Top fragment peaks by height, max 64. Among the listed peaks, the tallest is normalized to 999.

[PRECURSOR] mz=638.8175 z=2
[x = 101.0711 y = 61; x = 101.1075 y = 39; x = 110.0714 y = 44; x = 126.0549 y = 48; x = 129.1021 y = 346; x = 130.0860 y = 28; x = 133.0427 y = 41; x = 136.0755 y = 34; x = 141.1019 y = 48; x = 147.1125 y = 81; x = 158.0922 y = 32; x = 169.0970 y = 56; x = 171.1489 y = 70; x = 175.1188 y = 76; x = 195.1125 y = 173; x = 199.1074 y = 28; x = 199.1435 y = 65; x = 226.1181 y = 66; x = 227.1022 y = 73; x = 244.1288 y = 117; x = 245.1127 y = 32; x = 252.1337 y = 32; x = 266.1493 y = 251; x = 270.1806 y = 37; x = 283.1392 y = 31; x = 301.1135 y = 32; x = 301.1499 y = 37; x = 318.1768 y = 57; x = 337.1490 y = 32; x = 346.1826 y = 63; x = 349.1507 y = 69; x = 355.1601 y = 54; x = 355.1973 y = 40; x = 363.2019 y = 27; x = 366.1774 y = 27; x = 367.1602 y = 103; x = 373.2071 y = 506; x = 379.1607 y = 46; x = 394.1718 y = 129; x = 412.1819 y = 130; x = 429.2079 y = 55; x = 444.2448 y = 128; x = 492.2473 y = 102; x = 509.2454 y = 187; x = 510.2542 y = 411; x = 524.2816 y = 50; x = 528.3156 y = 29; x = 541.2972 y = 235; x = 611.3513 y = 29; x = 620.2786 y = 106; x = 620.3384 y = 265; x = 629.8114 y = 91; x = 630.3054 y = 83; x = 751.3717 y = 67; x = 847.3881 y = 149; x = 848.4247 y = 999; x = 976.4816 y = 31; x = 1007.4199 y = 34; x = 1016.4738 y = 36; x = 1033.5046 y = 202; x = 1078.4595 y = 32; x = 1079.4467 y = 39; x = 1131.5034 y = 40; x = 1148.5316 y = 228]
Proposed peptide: KDGQPLEYGGGR
How sure: very high
Runners-up: none found
Mods: none | Monoisotopic mass: 1275.6208 Da | Precursor error: -0.2 ppm | Bond coverage: 8 of 11 | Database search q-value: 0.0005 | Specificity: one end was not made by the enzyme | Residues the ladder does not order: L6-E7
Peak labels: 101.0711 imm(Q), 101.1075 a1, 136.0755 imm(Y), 158.0922 y1-NH3, 175.1188 y1, 226.1181 b2-H2O, 227.1022 b2-NH3, 244.1288 b2, 283.1392 b3-H2O, 301.1135 int DGQ, 301.1499 b3, 346.1826 y4, 412.1819 b4-NH3, 429.2079 b4, 509.2454 y5, 620.2786 y6-H2O, 629.8114 precursor-H2O++, 630.3054 precursor-NH3++, 751.3717 y7, 848.4247 y8, 976.4816 y9, 1016.4738 y10-NH3, 1033.5046 y10, 1131.5034 y11-NH3, 1148.5316 y11

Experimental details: The sample originates from Actinia fragacea. Conditions of this sample: extract: SDT buffer protein extract, trypsin digest. The digest was prepared with trypsin. Data acquired on Q Exactive HF.